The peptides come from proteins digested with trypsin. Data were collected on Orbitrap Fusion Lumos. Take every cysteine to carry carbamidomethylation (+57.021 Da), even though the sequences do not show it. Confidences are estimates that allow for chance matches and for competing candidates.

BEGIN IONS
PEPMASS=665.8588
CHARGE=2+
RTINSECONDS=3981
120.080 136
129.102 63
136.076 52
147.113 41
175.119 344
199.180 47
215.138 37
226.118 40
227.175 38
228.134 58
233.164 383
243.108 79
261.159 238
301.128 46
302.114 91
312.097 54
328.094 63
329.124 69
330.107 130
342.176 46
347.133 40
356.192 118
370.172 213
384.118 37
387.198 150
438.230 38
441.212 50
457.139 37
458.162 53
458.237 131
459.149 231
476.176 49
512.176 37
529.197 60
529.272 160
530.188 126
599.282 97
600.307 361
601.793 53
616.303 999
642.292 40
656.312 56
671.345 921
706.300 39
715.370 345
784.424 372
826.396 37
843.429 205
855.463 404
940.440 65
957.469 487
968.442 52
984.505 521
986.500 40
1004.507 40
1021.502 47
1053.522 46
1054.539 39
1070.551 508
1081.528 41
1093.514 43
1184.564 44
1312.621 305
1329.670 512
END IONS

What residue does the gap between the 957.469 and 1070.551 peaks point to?
It works out to 113.082, which fits leucine or isoleucine (L/I) (residue mass 113.084).

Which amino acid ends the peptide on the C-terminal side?
Arginine [R].

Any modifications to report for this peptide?
No, none.

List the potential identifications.
FILNQVPQSER (high, 99%)

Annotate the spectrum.
175.119 (y1+) | 616.303 (y5+) | 715.370 (y6+) | 843.429 (y7+) | 957.469 (y8+) | 1070.551 (y9+) | 261.159 (b2+) | 599.282 (y5-NH3+) | 826.396 (y7-NH3+) | 940.440 (y8-NH3+) | 1053.522 (y9-NH3+) | 233.164 (a2+) | 342.176 (int NQV) | 356.192 (int LNQ) | 120.080 (immonium F)

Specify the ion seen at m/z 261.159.
Peak m/z 261.159 -> b2+: the first 2 residues (FI), charge 1+.

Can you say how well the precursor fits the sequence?
Compared with the calculated m/z (665.8593), the error amounts to -0.8 ppm.

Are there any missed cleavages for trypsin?
It has none.

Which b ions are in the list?
b2.